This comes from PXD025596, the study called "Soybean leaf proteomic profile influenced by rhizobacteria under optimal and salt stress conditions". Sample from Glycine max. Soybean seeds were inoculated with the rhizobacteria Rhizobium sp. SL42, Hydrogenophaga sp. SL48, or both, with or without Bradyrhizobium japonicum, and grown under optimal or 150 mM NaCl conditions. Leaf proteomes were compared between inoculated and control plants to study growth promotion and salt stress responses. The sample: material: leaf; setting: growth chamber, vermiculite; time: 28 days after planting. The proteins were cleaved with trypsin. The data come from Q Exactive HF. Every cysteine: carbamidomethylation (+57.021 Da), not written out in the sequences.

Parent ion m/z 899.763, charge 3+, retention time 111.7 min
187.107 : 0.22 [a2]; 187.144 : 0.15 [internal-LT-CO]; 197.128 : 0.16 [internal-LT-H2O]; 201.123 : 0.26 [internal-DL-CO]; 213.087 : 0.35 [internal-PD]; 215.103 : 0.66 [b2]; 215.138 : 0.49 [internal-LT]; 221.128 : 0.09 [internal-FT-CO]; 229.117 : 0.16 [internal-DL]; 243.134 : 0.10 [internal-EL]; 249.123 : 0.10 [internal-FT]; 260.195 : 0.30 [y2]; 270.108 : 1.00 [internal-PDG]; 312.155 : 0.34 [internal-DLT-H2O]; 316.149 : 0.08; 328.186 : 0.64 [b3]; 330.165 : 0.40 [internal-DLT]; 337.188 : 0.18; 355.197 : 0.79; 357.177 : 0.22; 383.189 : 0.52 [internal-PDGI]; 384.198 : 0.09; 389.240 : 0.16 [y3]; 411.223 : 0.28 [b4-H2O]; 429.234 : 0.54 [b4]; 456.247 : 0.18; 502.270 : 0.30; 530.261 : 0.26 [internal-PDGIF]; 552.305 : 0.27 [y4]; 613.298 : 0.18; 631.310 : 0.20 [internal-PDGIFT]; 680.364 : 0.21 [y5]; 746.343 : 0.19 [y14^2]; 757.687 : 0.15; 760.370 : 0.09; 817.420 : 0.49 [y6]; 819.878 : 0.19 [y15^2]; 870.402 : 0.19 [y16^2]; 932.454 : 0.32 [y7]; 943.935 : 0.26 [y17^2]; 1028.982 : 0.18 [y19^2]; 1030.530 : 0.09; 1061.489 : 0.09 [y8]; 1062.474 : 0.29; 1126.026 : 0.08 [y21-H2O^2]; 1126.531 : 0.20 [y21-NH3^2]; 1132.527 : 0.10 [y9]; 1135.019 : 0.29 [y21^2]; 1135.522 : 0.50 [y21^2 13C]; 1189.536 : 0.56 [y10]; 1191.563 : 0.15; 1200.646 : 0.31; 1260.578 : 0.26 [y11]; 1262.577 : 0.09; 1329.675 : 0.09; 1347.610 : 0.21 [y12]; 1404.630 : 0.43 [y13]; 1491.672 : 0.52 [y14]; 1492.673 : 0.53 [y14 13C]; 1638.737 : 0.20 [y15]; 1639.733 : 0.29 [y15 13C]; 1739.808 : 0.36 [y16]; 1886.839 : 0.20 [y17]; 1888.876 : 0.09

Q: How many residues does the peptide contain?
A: The peptide has 25 residues.

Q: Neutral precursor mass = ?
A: It comes to 2696.267 Da, via (m/z − 1.00728) × 3.

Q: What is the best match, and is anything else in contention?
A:
* VDLTPDGIFTFSGSAGAEDHQYELK, probability 99%

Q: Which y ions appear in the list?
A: y2, y3, y4, y5, y6, y7, y8, y9, y10, y11, y12, y13, y14, y15, y16, y17, y19 and y21.

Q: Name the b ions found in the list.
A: b2, b3 and b4.

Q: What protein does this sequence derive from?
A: Co-chaperone protein p23 (LOC100796372, C6TIY1), residues 30 to 54; number of other genes with the same peptide: 2.

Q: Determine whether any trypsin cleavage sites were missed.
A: None.